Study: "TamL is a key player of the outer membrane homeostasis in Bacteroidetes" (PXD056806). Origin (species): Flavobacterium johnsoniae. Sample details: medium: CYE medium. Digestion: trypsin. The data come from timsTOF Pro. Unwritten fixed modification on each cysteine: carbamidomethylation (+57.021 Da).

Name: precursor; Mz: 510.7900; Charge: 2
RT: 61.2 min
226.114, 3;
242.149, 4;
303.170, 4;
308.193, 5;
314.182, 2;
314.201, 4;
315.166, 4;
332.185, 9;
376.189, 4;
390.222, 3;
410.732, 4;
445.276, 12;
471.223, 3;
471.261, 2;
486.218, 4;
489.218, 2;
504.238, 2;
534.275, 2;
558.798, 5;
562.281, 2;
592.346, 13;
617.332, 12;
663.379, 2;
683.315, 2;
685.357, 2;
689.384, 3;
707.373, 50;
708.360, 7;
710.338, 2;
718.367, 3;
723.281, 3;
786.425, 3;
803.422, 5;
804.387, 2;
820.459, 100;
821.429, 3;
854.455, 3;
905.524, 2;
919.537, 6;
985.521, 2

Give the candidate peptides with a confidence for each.
#1 TVIDFIQGK (0.99)

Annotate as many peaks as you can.
445.276: y4 | 592.346: y5 | 707.373: y6 | 820.459: y7 | 410.732: y7++ | 919.537: y8 | 689.384: b6 | 314.182: y3-H2O | 315.166: y3-NH3 | 803.422: y7-NH3 | 242.149: int(IQ) | 376.189: int(IDF)